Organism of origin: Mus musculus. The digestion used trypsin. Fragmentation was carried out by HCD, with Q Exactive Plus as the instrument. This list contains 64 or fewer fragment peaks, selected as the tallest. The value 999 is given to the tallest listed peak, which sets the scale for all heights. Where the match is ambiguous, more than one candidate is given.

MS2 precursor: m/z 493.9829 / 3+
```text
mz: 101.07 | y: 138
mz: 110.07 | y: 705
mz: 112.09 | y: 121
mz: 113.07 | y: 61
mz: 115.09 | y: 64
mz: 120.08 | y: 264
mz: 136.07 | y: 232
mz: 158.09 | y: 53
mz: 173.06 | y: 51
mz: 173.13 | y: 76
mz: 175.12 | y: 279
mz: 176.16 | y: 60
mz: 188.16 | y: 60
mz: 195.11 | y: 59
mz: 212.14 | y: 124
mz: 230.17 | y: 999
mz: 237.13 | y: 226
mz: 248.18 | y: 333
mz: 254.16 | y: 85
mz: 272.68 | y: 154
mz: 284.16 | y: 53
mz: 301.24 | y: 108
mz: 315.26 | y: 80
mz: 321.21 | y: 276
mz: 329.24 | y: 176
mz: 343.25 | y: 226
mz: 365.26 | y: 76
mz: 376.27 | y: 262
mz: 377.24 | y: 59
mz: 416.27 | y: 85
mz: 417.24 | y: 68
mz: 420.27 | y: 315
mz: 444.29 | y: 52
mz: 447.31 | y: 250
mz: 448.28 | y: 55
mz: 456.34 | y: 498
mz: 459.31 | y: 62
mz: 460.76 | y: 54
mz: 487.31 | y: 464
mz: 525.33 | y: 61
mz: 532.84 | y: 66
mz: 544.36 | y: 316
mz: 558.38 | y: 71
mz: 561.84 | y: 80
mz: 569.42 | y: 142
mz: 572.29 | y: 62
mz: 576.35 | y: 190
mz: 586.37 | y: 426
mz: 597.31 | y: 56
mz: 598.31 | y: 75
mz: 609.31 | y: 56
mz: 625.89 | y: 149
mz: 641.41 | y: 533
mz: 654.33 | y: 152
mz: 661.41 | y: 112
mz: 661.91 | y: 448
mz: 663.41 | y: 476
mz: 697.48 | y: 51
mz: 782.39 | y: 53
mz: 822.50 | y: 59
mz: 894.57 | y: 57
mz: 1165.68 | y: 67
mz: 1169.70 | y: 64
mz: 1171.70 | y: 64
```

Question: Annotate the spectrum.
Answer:
376.27: y1
447.31: y2
544.36: y3
272.68: y3²⁺
641.41: y4
321.21: y4²⁺
894.57: y6
532.84: y8²⁺
576.35: y9²⁺
329.24: b1
416.27: b2
487.31: b3
586.37: b4
420.27: b6²⁺
822.50: b6-NH3
301.24: a1
459.31: a3
558.38: a4
112.09: immonium R-NH3
230.17: tag ion

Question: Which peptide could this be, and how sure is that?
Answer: [TMT6plex]-VSAVPRPPAK[TMT6plex]
How sure: confident, 99%

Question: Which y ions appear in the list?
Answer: y1, y2, y3, y4, y6, y8 and y9.

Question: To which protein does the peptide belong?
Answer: Translocating chain-associated membrane protein 2 (Tram2, Q924Z5), residues 331 to 340.

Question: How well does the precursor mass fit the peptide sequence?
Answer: We calculate m/z 493.9852, so the error is -4.7 ppm.

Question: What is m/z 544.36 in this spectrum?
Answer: Assignment for m/z 544.36: y3, i.e. the last 3 residues (PAK), charge 1+.